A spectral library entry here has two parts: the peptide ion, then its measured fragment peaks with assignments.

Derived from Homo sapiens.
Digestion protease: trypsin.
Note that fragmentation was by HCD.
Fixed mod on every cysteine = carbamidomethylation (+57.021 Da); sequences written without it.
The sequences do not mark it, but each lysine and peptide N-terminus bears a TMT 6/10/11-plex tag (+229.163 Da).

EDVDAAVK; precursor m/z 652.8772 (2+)
moz = 110.071 y = 8
moz = 136.076 y = 2
moz = 173.149 y = 6
moz = 175.119 y = 12
moz = 175.156 y = 4
moz = 176.159 y = 9
moz = 186.153 y = 5
moz = 188.160 y = 9
moz = 230.170 y = 98 ion = tag ion
moz = 248.181 y = 3
moz = 258.108 y = 3 ion = int DAA
moz = 263.139 y = 5
moz = 315.259 y = 4
moz = 330.130 y = 3 ion = int DVD
moz = 331.218 y = 19 ion = a1
moz = 343.255 y = 5
moz = 357.177 y = 3 ion = int VDAA
moz = 359.213 y = 29 ion = b1
moz = 376.243 y = 3
moz = 376.276 y = 69 ion = y1
moz = 402.255 y = 8
moz = 417.220 y = 7
moz = 463.307 y = 5
moz = 473.255 y = 4
moz = 474.240 y = 82 ion = b2
moz = 475.344 y = 31 ion = y2
moz = 530.278 y = 6
moz = 545.312 y = 5 ion = a3
moz = 546.381 y = 22 ion = y3
moz = 557.385 y = 3
moz = 573.307 y = 15 ion = b3
moz = 578.334 y = 3
moz = 590.334 y = 3
moz = 601.350 y = 5
moz = 616.350 y = 4
moz = 617.418 y = 67 ion = y4
moz = 629.344 y = 5
moz = 643.871 y = 10 ion = prec-H2O++
moz = 644.351 y = 3
moz = 688.335 y = 100 ion = b4
moz = 701.363 y = 5
moz = 731.376 y = 7 ion = a5
moz = 732.445 y = 25 ion = y5
moz = 742.431 y = 3
moz = 759.372 y = 49 ion = b5
moz = 802.415 y = 11 ion = a6
moz = 812.401 y = 3 ion = b6-H2O
moz = 830.409 y = 71 ion = b6
moz = 831.513 y = 28 ion = y6
moz = 888.508 y = 3
moz = 901.486 y = 5 ion = a7
moz = 913.489 y = 3
moz = 929.477 y = 38 ion = b7
moz = 946.540 y = 19 ion = y7
moz = 947.487 y = 9
moz = 962.474 y = 5
moz = 1057.578 y = 3
moz = 1075.580 y = 16
moz = 1129.597 y = 9
moz = 1131.614 y = 5
moz = 1132.601 y = 6
moz = 1146.619 y = 35
moz = 1147.617 y = 79
moz = 1149.628 y = 38
Conf.: confident

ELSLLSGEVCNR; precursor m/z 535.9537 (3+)
moz = 110.071 y = 16
moz = 116.071 y = 11
moz = 120.081 y = 69
moz = 136.076 y = 36
moz = 149.045 y = 22
moz = 155.081 y = 7
moz = 155.118 y = 7
moz = 158.093 y = 13 ion = y1-NH3
moz = 167.055 y = 29
moz = 167.093 y = 9
moz = 175.119 y = 53 ion = y1
moz = 177.103 y = 11
moz = 187.072 y = 10
moz = 201.124 y = 11
moz = 204.134 y = 11
moz = 213.098 y = 23
moz = 223.064 y = 8
moz = 227.907 y = 11
moz = 227.922 y = 12
moz = 229.169 y = 7
moz = 230.171 y = 44 ion = tag ion
moz = 239.095 y = 8
moz = 245.181 y = 9
moz = 248.181 y = 26
moz = 272.137 y = 9 ion = y2-NH3
moz = 274.103 y = 14 ion = int SGE
moz = 281.051 y = 34
moz = 288.204 y = 20
moz = 299.062 y = 100
moz = 329.240 y = 7
moz = 343.254 y = 9
moz = 344.977 y = 20
moz = 359.028 y = 19
moz = 359.213 y = 17 ion = b1
moz = 370.259 y = 8
moz = 376.277 y = 17
moz = 415.038 y = 34
moz = 421.276 y = 23
moz = 434.200 y = 20
moz = 446.265 y = 8
moz = 449.194 y = 16 ion = y3
moz = 472.297 y = 16 ion = b2
moz = 486.799 y = 14
moz = 541.317 y = 13 ion = b3-H2O
moz = 543.334 y = 17
moz = 548.260 y = 17 ion = y4
moz = 559.330 y = 48 ion = b3
moz = 580.299 y = 12
moz = 620.264 y = 28
moz = 621.314 y = 9
moz = 644.414 y = 9 ion = a4
moz = 654.400 y = 12 ion = b4-H2O
moz = 656.413 y = 10
moz = 672.414 y = 35 ion = b4
moz = 673.390 y = 36
moz = 717.369 y = 7
moz = 719.330 y = 14
moz = 734.321 y = 10 ion = y6
moz = 746.389 y = 20
moz = 768.407 y = 10
moz = 785.499 y = 9 ion = b5
moz = 821.357 y = 29 ion = y7
moz = 882.156 y = 7
moz = 887.472 y = 14
Conf.: confident

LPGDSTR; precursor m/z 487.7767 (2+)
moz = 110.071 y = 75
moz = 112.087 y = 12 ion = imm. R-NH3
moz = 113.071 y = 3
moz = 115.087 y = 7
moz = 116.071 y = 9
moz = 120.081 y = 36
moz = 136.076 y = 7
moz = 143.118 y = 54
moz = 155.081 y = 3
moz = 156.076 y = 4
moz = 158.092 y = 17 ion = y1-NH3
moz = 167.093 y = 6
moz = 175.119 y = 54 ion = y1
moz = 175.156 y = 7
moz = 186.152 y = 3
moz = 188.160 y = 6
moz = 189.086 y = 3
moz = 211.181 y = 6
moz = 230.170 y = 100 ion = tag ion
moz = 231.113 y = 5
moz = 249.098 y = 8
moz = 253.093 y = 7
moz = 256.202 y = 12
moz = 259.140 y = 5 ion = y2-NH3
moz = 267.108 y = 11
moz = 270.109 y = 9 ion = int PGD
moz = 276.166 y = 5 ion = y2
moz = 315.259 y = 31 ion = a1
moz = 343.254 y = 36 ion = b1
moz = 357.139 y = 4 ion = int PGDS
moz = 358.199 y = 3
moz = 358.701 y = 6
moz = 363.199 y = 41 ion = y3
moz = 366.177 y = 5
moz = 368.173 y = 6
moz = 376.275 y = 20
moz = 387.197 y = 3
moz = 396.168 y = 5
moz = 425.175 y = 4
moz = 447.312 y = 4
moz = 463.308 y = 19
moz = 478.774 y = 3 ion = prec-H2O++
moz = 490.318 y = 5
moz = 497.329 y = 4 ion = b3
moz = 512.194 y = 4
moz = 518.350 y = 6
moz = 535.245 y = 4 ion = y5
moz = 547.339 y = 8
moz = 572.267 y = 6
moz = 578.335 y = 17
moz = 579.338 y = 20
moz = 612.355 y = 30 ion = b4
moz = 614.287 y = 4 ion = y6-H2O
moz = 615.273 y = 12 ion = y6-NH3
moz = 632.299 y = 48 ion = y6
moz = 681.372 y = 3 ion = b5-H2O
moz = 690.399 y = 8
moz = 691.401 y = 14
moz = 699.387 y = 7 ion = b5
moz = 745.378 y = 4
moz = 800.410 y = 4
moz = 804.482 y = 4
moz = 816.435 y = 5
moz = 817.422 y = 27
Conf.: confident

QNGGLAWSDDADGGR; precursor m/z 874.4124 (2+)
moz = 112.086 y = 7 ion = imm. R-NH3
moz = 115.086 y = 7
moz = 136.076 y = 24
moz = 158.092 y = 21 ion = y1-NH3
moz = 159.092 y = 14 ion = imm. W
moz = 173.149 y = 6
moz = 175.119 y = 42 ion = y1
moz = 175.156 y = 5
moz = 176.159 y = 6
moz = 186.152 y = 5
moz = 188.159 y = 6
moz = 210.024 y = 7
moz = 227.916 y = 6
moz = 230.170 y = 54 ion = tag ion
moz = 268.091 y = 5
moz = 272.133 y = 6 ion = y3-NH3
moz = 286.104 y = 9
moz = 289.162 y = 100 ion = y3
moz = 330.234 y = 16 ion = a1
moz = 358.229 y = 24 ion = b1
moz = 376.277 y = 11
moz = 404.186 y = 6 ion = y4
moz = 444.274 y = 5 ion = a2
moz = 472.271 y = 12 ion = b2
moz = 475.226 y = 42 ion = y5
moz = 477.322 y = 10
moz = 529.289 y = 7 ion = b3
moz = 561.271 y = 10
moz = 586.316 y = 19 ion = b4
moz = 590.253 y = 31 ion = y6
moz = 590.402 y = 6
moz = 632.323 y = 7
moz = 660.366 y = 13
moz = 671.406 y = 11 ion = a5
moz = 686.476 y = 5
moz = 691.448 y = 7
moz = 699.399 y = 28 ion = b5
moz = 733.365 y = 15
moz = 742.436 y = 6 ion = a6
moz = 761.370 y = 18
moz = 770.435 y = 32 ion = b6
moz = 792.311 y = 8 ion = y8
moz = 864.399 y = 11
moz = 865.900 y = 10 ion = prec-NH3++
moz = 905.585 y = 18
moz = 928.510 y = 5
moz = 956.514 y = 9 ion = b7
moz = 978.379 y = 6
moz = 1027.465 y = 9
moz = 1049.427 y = 11 ion = y10
moz = 1158.567 y = 10 ion = b9
moz = 1162.506 y = 4 ion = y11
moz = 1187.435 y = 10
moz = 1245.673 y = 4
moz = 1273.600 y = 15 ion = b10
moz = 1276.558 y = 8 ion = y13
moz = 1390.595 y = 14 ion = y14
moz = 1459.658 y = 10 ion = b12
moz = 1572.648 y = 6
moz = 1589.665 y = 7
moz = 1590.709 y = 27
moz = 1591.663 y = 10
moz = 1592.671 y = 14
moz = 1593.647 y = 6
Conf.: confident